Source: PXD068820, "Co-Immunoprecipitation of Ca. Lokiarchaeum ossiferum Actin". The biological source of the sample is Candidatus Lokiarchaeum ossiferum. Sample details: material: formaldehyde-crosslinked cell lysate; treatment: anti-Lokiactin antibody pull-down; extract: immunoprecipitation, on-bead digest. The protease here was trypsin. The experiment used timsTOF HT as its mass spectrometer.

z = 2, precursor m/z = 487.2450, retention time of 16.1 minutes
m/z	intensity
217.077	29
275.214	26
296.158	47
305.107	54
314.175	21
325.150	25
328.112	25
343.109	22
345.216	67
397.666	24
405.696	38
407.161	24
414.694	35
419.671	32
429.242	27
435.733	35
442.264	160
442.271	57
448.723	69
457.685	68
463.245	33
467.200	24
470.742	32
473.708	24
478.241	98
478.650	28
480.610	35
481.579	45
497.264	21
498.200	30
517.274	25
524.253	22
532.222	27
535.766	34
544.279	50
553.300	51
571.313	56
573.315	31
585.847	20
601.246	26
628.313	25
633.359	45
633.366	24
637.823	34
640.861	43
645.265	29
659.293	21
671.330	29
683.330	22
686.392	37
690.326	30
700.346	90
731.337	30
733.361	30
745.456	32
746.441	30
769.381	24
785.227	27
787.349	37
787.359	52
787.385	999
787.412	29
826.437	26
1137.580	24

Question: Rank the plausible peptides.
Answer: SVSEEPPTK, probability 99%

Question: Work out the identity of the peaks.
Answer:
m/z 345.216: y3
m/z 442.264: y4
m/z 571.313: y5
m/z 700.346: y6
m/z 787.385: y7
m/z 532.222: b5
m/z 553.300: y5-18
m/z 683.330: y6-17
m/z 769.381: y7-18
m/z 478.241: precursor-18(2+)
m/z 296.158: internal PPT

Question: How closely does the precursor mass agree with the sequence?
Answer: m/z calculated: 487.2455. Resulting error: -1.0 ppm.

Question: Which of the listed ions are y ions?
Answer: y3, y4, y5, y6 and y7.